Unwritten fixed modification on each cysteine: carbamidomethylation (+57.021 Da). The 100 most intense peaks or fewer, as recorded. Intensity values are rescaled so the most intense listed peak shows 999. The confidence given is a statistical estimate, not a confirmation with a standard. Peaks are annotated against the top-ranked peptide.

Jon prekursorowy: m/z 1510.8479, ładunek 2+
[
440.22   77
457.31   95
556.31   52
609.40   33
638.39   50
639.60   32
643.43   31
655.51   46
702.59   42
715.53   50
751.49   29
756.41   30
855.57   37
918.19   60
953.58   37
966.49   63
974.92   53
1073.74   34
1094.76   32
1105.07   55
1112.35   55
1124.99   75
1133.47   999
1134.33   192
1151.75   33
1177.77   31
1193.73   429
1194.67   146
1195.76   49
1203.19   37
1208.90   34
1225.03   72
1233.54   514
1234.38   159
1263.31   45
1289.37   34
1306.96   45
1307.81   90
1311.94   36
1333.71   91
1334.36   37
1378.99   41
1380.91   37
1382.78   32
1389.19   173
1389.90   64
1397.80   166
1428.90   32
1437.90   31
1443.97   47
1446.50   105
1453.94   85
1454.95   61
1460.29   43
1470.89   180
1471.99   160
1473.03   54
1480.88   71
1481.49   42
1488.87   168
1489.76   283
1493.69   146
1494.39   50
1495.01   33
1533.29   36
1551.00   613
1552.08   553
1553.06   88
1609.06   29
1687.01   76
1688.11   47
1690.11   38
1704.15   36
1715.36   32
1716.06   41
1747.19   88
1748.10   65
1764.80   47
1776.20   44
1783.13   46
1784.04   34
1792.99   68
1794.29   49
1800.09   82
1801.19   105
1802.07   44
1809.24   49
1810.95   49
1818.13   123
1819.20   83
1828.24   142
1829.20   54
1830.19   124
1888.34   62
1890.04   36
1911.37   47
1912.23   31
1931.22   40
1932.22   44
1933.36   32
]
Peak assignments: y4 457.31, y6 +VV 655.51, y8 +TV 855.57, y11 +PLQ 1193.73, y12 +I 1306.96, y13 +F 1453.94, y14 +P 1551.00, y17(2+) +AGR 918.19, y21(2+) 1133.47, y25(2+) 1333.71, b7 756.41, b10 +GIF 1073.74, b14 1470.89, b17 +PFI 1828.24, y4-NH3 440.22, y6-NH3 638.39, y15-NH3 1690.11, y17-NH3 1818.13, y18-NH3 1931.22, b6-H2O 609.40, b17-NH3 1810.95, a16 1687.01, a17 1800.09, y23(2+) or b23(2+) 1233.54, y11 iso1 1194.67, y13 iso1 1454.95, b14 iso1 1471.99, y14 iso1 1552.08, y17-NH3 iso1 1819.20, b17 iso1 1829.20, y18-NH3 iso1 1932.22
Top candidate: LNQAEAEGIFLAGRPFIPLQTVVVPQGR (probable)
Formula: C138H222N38O38; Calculated monoisotopic mass: 3019.6607 Da; Explained intensity: 54%; Backbone bonds with an ion: 11 of 27; From protein: 50S ribosomal protein L16, putative (Tb07.5F10.790, Q57UM6); Protein positions: 132-159; Protein's organism: Trypanosoma brucei

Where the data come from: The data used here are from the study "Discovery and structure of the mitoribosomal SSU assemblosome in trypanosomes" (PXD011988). organism=Trypanosoma brucei brucei TREU927. Protease used: trypsin. Instrument for these spectra: LTQ Orbitrap Elite. Fragment masses are of low resolution, good to about 0.5 m/z.